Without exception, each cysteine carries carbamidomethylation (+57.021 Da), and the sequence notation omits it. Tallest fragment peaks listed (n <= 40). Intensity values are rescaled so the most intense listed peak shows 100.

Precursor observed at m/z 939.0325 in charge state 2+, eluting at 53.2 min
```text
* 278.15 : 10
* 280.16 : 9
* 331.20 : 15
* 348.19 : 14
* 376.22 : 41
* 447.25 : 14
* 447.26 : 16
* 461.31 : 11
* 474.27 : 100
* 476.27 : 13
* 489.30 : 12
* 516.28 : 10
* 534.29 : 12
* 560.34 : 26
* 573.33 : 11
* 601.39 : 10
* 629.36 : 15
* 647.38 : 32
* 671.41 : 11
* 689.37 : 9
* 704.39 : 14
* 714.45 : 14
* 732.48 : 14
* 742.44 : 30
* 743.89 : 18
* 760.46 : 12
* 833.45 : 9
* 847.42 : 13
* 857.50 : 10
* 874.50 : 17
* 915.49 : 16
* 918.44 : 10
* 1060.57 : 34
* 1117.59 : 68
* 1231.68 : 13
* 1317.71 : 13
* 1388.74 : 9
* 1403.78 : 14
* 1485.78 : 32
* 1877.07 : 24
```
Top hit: IVYIASLGGSTLEVPVMK, probability 0.90
Monoisotopic mass: 1876.0380 Da
Bonds covered: 9 of 17
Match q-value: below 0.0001
From protein: NAD(P)H quinone oxidoreductase, PIG3 family (CCNA_03402, A0A0H3CBI0)
Residues: 233-250
Order not fixed by the main ion series: I1-Y3, S10-V14, P15-V16, M17-K18
Peak annotations:
278.15	y2+
348.19	internal YIA
376.22	b3+
461.31	a4+
474.27	y4+
489.30	b4+
560.34	b5+
629.36	b6-H2O+
647.38	b6+
742.44	b7-H2O+
760.46	b7+
874.50	b9+
1060.57	y10+
1117.59	y11+
1317.71	y13+
1388.74	y14+
1403.78	b14+

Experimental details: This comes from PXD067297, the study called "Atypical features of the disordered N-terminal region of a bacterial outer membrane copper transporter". The origin of the sample is Caulobacter vibrioides NA1000. The sample: strain: NA1000; medium: PYE. Proteins were digested with trypsin. MS instrument: timsTOF Pro.